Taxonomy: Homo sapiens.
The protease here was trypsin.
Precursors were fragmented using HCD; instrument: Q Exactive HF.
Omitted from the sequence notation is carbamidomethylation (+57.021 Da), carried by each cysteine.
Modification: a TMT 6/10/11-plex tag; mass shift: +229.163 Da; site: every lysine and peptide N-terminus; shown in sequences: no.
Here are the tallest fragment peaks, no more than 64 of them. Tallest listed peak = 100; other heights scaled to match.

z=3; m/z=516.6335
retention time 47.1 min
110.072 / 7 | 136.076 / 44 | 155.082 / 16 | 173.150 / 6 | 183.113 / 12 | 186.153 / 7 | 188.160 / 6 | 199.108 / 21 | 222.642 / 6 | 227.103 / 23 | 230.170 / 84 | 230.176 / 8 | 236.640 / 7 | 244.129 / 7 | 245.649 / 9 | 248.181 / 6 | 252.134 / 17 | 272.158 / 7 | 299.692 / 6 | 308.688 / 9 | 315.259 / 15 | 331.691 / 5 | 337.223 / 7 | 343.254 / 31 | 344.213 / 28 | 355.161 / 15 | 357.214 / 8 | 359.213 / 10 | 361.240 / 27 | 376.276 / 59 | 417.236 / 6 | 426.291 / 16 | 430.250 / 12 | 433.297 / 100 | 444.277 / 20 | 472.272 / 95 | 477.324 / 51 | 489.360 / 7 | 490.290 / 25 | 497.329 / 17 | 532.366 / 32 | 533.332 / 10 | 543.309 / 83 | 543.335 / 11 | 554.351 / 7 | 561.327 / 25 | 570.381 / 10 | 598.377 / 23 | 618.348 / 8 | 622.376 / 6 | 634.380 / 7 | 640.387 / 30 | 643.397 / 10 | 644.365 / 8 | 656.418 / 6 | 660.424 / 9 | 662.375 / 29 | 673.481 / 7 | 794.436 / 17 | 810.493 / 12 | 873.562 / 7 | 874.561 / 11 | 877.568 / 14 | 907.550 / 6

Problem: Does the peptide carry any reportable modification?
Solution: Yes, as follows: oxidation on M2.

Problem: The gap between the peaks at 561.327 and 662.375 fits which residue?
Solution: Between the peaks lies a gap of 101.048, matching threonine (T), for which the residue mass is 101.048.

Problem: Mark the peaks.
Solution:
y1 376.276
y2 433.297
y3 532.366
y4 660.424
b1 343.254
b2 490.290
b3 561.327
b4 662.375
y4-NH3 643.397
b2-CH4SO 426.291
b3-CH4SO 497.329
b4-CH4SO 598.377
b4-H2O 644.365
a1 315.259
a3 533.332
a4 634.380
TP internal 199.108
PE internal 227.103
PEQ internal 355.161
tag ion 230.170

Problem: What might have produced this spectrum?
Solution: IM(ox)ATPEQVGK
Probability: 0.99

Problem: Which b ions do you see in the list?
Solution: b1, b2, b3 and b4.

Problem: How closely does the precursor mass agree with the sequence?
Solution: -0.5 ppm, based on a calculated m/z of 516.6338.

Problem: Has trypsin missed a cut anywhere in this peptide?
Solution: No site was missed.

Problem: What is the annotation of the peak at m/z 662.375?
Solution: m/z 662.375, ion b4, the first 4 residues (IMAT), charge 1+.